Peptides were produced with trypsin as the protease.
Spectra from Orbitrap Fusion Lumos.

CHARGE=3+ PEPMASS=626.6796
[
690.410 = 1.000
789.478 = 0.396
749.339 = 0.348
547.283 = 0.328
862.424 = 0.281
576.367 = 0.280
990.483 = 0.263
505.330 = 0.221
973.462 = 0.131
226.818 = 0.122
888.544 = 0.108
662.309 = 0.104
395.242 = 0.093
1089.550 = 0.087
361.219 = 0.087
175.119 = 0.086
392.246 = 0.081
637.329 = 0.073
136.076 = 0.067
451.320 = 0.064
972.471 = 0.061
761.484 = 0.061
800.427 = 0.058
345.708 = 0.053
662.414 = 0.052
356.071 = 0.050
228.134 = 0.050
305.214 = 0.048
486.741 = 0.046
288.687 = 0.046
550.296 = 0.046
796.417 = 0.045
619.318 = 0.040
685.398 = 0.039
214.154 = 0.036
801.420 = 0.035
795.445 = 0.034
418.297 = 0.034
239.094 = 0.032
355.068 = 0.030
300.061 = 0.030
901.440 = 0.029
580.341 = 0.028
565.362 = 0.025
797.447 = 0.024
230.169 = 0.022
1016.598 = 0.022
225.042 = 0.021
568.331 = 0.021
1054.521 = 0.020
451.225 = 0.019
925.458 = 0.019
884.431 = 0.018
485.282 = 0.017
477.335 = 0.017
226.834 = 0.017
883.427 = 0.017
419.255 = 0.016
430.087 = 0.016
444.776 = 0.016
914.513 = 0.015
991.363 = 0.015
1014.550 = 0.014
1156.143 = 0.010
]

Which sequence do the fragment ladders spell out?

A neutral mass of 1877.017 Da follows from the precursor at m/z 626.6796 with charge 3+.

y series, read from the C-terminus, starting from water plus a proton (19.018):
y1 175.119: +156.101 = R
y3 361.219: +186.100 = possibly S + V
y 547.283: +186.064 = possibly W, or A + D, or E + G
y 662.309: +115.026 = possibly D
y 749.339: +87.030 = S
y 862.424: +113.085 = L/I
y 990.483: +128.059 = Q
y 1089.550: +99.067 = V
Interval from the last y ion to the full peptide (MH+): 788.47 = an unassigned stretch

b series, N-terminal end first, starting from the mass of a proton (1.007):
b1 392.246: +391.239 = S with the terminal +304.21
b2 505.330: +113.084 = L/I
b3 576.367: +71.037 = A
b4 690.410: +114.043 = N
b5 789.478: +99.068 = V
b6 888.544: +99.066 = V
b7 1016.598: +128.054 = Q

These steps get as far as [+304.2071]-SLANVVQLS{115.026}{186.064}{186.100}R, leaving the gaps open. Mass does not tell L from I, so L stands for either.

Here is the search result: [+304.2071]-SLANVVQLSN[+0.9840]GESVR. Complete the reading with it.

The gap of 115.026 is N[+0.9840], calculated 115.027.
The gap of 186.064 is GE, calculated 186.064.
The gap of 186.100 is SV, calculated 186.100.
Peptide mass: 1877.018 Da (calculated).

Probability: 99%
Explained peaks: y1 175.119, y3 361.219, y5 547.283, y6 662.309, y7 749.339, y8 862.424, y9 990.483, y10 1089.550, b1 392.246, b2 505.330, b3 576.367, b4 690.410, b5 789.478, b6 888.544, b7 1016.598, y9-H2O 972.471, y9-NH3 973.462, y9-H2O 2+ 486.741, a2 477.335, a4 662.414, a5 761.484, internal VQ 228.134, cleaved tag 305.214